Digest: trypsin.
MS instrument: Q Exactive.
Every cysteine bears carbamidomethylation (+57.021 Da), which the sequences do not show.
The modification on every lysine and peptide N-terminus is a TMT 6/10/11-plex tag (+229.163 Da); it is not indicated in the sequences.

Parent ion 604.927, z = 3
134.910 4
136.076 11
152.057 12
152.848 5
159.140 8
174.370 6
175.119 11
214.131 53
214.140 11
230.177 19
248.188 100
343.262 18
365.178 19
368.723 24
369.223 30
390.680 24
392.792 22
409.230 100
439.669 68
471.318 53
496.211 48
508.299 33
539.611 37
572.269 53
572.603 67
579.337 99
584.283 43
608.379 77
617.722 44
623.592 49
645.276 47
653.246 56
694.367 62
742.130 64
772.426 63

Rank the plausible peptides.
#1 GGHS[+79.9663]DDLY[+79.9663]AVPHR - probable

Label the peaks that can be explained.
409.230,y3
579.337,y5
439.669,b6++
572.603,precursor-H3PO4+++ 13C
653.246,b9++
572.269,precursor-H3PO4+++
496.211,b7++
617.722,b8++
508.299,y4
390.680,b6-H3PO4++
175.119,y1
136.076,immonium Y

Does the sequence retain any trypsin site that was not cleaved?
No.

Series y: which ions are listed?
y1, y3, y4 and y5.

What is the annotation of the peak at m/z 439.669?
Peak at m/z 439.669, assigned b6++: the first 6 residues (GGHSDD), charge 2+.